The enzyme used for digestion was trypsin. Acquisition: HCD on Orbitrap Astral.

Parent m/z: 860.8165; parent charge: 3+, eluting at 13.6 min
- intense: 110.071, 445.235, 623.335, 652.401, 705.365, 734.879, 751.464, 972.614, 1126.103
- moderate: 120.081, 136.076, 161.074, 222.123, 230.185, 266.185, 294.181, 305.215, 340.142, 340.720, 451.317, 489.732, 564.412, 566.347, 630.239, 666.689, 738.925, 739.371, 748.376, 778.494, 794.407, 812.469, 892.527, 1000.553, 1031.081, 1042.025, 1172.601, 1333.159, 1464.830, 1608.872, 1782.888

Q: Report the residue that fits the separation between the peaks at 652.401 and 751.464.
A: The distance between the peaks is 99.063, which fits the residue mass of valine (V), 99.068.

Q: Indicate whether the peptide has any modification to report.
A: Yes. The peptide carries the following: a TMTpro tag on the N-terminus and a TMTpro tag on K17.

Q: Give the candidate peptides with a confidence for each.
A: (+304.21)-FSLVPMEHYSLPPVIDK(+304.21)
ID confidence: confident, 99%
Runners-up: none close

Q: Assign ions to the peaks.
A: {"imm. H": 110.071, "imm. F": 120.081, "imm. Y": 136.076, "PPV internal": 294.181, "whole tag": 305.215, "y1": 451.317, "y2": 566.347, "b8²⁺": 623.335, "b3": 652.401, "b10-H2O²⁺": 739.371, "b10²⁺": 748.376, "b4": 751.464, "y4": 778.494, "y6": 972.614, "b11": 1608.872}